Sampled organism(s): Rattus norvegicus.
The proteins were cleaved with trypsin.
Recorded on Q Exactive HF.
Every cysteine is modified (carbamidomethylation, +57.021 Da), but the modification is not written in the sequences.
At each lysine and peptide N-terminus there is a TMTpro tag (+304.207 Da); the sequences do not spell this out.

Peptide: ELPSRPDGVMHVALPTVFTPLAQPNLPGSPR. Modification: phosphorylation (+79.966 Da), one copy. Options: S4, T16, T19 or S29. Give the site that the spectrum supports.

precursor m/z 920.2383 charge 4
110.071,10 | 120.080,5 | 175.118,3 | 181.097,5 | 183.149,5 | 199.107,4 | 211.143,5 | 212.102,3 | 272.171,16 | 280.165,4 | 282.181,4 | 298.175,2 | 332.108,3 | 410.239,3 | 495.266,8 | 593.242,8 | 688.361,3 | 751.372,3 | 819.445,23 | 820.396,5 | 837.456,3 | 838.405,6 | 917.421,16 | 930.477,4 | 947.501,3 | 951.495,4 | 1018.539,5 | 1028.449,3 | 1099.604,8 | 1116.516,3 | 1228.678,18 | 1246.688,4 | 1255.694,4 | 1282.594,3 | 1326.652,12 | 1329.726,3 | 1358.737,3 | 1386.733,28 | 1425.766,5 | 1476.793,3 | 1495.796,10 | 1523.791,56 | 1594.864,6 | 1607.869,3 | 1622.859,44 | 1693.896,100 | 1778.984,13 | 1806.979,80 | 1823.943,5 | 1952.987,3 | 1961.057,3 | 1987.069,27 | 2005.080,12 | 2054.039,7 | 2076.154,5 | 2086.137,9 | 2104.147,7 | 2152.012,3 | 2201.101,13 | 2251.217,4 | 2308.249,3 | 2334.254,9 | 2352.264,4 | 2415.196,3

The modification sits at S29, so the peptide is ELPSRPDGVMHVALPTVFTPLAQPNLPGS(ph)PR. What is seen for y(5) at 593.242, y(8) at 917.421 and y(12) at 1326.652 fits S29 and does not fit T19. Judged by y(8) at 917.421, y(12) at 1326.652 and b(16) at 2005.080, the fit is to S29 and not to T16. Putting the modification on S29 matches b(11) at 1523.791, b(13) at 1693.896 and b(14) at 1806.979; putting it on S4 does not.

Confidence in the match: 0.99
Marked peaks:
- 110.071: H immonium
- 120.080: F immonium
- 175.118: y(1)
- 181.097: internal PT-H2O
- 183.149: internal LP-CO
- 199.107: internal PT
- 211.143: internal LP
- 212.102: internal PN
- 272.171: y(2)
- 280.165: internal LPS-H2O
- 282.181: internal ALP
- 298.175: internal LPS
- 410.239: internal PLAQ
- 495.266: y(5)-H3PO4
- 593.242: y(5)
- 819.445: y(8)-H3PO4
- 917.421: y(8)
- 947.501: y(9)-H3PO4
- 1018.539: y(10)-H3PO4
- 1028.449: y(9)-NH3
- 1099.604: b(7)
- 1116.516: y(10)
- 1228.678: y(12)-H3PO4
- 1255.694: b(9)
- 1326.652: y(12)
- 1329.726: y(13)-H3PO4
- 1358.737: a(10)
- 1386.733: b(10)
- 1476.793: y(14)-H3PO4
- 1495.796: a(11)
- 1523.791: b(11)
- 1594.864: a(12)
- 1622.859: b(12)
- 1693.896: b(13)
- 1778.984: a(14)
- 1806.979: b(14)
- 1987.069: b(16)-H2O
- 2005.080: b(16)
- 2076.154: a(17)
- 2086.137: b(17)-H2O
- 2104.147: b(17)
- 2251.217: b(18)
- 2334.254: b(19)-H2O
- 2352.264: b(19)